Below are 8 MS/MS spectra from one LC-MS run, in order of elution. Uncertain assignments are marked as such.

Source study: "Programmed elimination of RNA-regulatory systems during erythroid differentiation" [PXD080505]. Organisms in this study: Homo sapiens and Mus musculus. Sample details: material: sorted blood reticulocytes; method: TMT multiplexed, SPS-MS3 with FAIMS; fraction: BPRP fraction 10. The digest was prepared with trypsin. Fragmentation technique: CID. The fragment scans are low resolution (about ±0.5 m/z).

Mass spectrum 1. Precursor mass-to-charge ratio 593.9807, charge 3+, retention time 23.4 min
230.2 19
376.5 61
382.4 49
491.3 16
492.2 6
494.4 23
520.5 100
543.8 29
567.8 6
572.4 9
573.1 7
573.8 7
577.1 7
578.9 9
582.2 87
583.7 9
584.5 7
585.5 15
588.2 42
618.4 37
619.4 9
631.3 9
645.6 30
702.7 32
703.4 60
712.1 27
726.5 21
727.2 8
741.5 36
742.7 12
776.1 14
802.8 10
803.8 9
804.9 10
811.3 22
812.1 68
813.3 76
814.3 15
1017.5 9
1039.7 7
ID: (tmt)-VSSDNVADLHDK(tmt) with a sodium ion in place of a proton (+21.982 Da) (unlocalised)
Probability: 0.40
Peak identities:
b8++: 520.5
y8++: 582.2
y1+: 376.5
p-H2O+++: 588.2
b4+: 618.4
y4+: 741.5
b11++: 702.7
b10++: 645.6
y11++: 726.5
y2+: 491.3
y4+ 13C: 742.7
b4+ 13C: 619.4
b8+: 1039.7
y8-H2O++: 573.1
b9++: 577.1
y2+ 13C: 492.2
b9-H2O++: 567.8

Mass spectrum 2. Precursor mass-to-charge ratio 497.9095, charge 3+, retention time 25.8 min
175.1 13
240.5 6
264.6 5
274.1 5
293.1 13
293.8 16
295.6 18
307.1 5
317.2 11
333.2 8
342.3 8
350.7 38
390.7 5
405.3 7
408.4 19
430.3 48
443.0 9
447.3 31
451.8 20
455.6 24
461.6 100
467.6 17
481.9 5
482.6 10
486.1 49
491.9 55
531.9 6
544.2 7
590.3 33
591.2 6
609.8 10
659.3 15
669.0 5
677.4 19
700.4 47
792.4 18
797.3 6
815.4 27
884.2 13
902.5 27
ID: (tmt)-SLC(cam)SDDT(-h2o)PMVR
Probability: 0.75
Also possible: (tmt)-SLC(cam)SDD(-h2o)TPMVR (confidence 0.10)
Peak identities, assuming the first:
p-H2O+++: 491.9
b2+: 430.3
y6+: 700.4
y6++: 350.7
b3+: 590.3
y8+: 902.5
y7+: 815.4
y8++: 451.8
y7++: 408.4
b4+: 677.4
b5+: 792.4
b10++ or b4-H2O+: 659.3
y5++: 293.1
y1+: 175.1
b1+: 317.2
b9++: 609.8
y3+: 405.3
b8++: 544.2
b3+ 13C: 591.2
y9++: 531.9
y7-H2O+: 797.3
y2+: 274.1

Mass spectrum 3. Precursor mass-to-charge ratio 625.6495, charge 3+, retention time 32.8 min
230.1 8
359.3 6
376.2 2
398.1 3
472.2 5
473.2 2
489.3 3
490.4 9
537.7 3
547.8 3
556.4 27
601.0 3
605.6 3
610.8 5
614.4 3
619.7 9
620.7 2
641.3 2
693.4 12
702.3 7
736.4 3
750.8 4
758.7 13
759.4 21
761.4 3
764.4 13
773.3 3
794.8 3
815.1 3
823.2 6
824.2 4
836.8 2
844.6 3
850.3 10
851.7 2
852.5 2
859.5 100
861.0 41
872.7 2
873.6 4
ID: none found

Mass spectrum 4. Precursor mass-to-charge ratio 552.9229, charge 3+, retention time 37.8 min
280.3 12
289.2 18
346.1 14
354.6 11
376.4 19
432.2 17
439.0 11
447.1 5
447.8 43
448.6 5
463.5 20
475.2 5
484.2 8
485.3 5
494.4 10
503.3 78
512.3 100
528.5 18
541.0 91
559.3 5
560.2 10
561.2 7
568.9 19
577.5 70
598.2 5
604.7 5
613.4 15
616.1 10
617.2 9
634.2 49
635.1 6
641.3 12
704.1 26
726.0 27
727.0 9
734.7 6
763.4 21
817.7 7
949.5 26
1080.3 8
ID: STNEAMEWMNSK(tmt)
Probability: 0.99
Monoisotopic mass: 1655.7486 Da; Species: Mus musculus
Peak identities:
y6++: 512.3
b9++: 541.0
b5+: 503.3
y3+: 577.5
b6+: 634.2
y5++: 447.8
y10-H2O++: 726.0
b8+: 949.5
b7+: 763.4
y2+: 463.5
y1+: 376.4
y7-H2O++: 568.9
b4+: 432.2
y8++: 613.4
b11++: 641.3
b6+ 13C: 635.1

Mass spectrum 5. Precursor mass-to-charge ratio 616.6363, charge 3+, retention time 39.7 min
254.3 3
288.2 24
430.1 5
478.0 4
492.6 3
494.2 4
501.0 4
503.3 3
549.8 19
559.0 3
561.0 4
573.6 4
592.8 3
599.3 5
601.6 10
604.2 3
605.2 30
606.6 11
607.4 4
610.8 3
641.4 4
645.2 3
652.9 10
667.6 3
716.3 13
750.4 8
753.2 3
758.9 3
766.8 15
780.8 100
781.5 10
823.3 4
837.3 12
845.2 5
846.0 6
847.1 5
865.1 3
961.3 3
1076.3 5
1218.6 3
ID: (tmt)-LNSGGSSEDSFVEIR + a sodium ion in place of a proton (+21.982 Da) (site open)
Probability: 0.40
Peak identities:
b13++: 780.8
y2+: 288.2
b9++: 549.8
b12++: 716.3
b14++: 837.3
b4+: 601.6
y12++: 652.9
y6+: 750.4
b5-NH3+: 641.4
p-H2O+++: 610.8

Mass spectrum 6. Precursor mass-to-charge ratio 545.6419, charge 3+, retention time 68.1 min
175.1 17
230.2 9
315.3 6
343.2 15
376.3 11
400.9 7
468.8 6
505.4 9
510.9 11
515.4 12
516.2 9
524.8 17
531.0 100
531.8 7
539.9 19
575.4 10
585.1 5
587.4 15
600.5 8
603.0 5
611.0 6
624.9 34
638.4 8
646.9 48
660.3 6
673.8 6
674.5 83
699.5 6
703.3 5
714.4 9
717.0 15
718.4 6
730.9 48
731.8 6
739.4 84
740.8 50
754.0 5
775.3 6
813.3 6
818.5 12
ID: (tmt)-IPC(cam)VTPETVVIR + a sodium ion in place of a proton (+21.982 Da) (site open)
Probability: 0.40
Peak identities:
b10++: 674.5
y11++: 646.9
b11++: 730.9
b9++: 624.9
p-H2O+++: 539.9
b7++: 524.8
y1+: 175.1
b1+: 343.2
y5+: 587.4
y7-NH3+: 818.5
b8++: 575.4
b3+: 600.5
y8++: 468.8
a1+: 315.3
b4+: 699.5

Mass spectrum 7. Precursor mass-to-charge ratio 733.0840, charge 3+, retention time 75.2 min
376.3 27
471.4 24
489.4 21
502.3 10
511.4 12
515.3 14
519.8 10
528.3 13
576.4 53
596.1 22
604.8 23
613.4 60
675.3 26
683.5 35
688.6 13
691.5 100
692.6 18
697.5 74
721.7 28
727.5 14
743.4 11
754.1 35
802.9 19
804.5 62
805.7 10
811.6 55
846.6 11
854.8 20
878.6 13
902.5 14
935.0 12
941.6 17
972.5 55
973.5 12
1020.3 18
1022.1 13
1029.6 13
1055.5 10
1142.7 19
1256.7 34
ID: (tmt)-VIT(-h2o)AFNDGLNHLDSLK(tmt)
Probability: 0.85
Monoisotopic mass: 2196.2308 Da
Peak identities:
y4+: 691.5
b11++: 697.5
y5+: 804.5
y9++: 613.4
b13++: 811.6
b7+: 972.5
y3+: 576.4
b12++: 754.1
b10+: 1256.7
y1+: 376.3
y2-H2O+ or y6++: 471.4
y2+: 489.4
b14++: 854.8
b13-NH3++ or b13-H2O++: 802.9
b9+: 1142.7
y4+ 13C: 692.6
y6+: 941.6
b8++: 515.3
b8+: 1029.6
y14++: 878.6
y7++: 528.3
y15++: 935.0
b7+ 13C: 973.5
b5+: 743.4
y7+: 1055.5
y5+ 13C: 805.7

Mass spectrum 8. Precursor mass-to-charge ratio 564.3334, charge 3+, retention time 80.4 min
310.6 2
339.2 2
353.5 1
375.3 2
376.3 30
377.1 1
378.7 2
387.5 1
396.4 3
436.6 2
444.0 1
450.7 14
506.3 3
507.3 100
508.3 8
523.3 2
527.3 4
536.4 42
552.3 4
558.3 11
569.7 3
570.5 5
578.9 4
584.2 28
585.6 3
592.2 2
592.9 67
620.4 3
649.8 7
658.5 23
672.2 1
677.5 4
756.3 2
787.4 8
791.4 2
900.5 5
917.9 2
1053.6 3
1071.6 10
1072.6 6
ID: (tmt)-EILSDINGIMK(tmt)
Probability: 0.99
Monoisotopic mass: 1689.9741 Da; Species: Mus musculus
Peak identities:
y2+: 507.3
b9++: 592.9
b8++: 536.4
y1+: 376.3
b9-H2O++: 584.2
b6++: 450.7
p-H2O+++: 558.3
b8+: 1071.6
b5+: 787.4
y2+ 13C: 508.3
b8+ 13C: 1072.6
b6+: 900.5
y4+: 677.5
b8-H2O++: 527.3
b8-H2O+: 1053.6
y3+: 620.4
y5++: 396.4
y5+: 791.4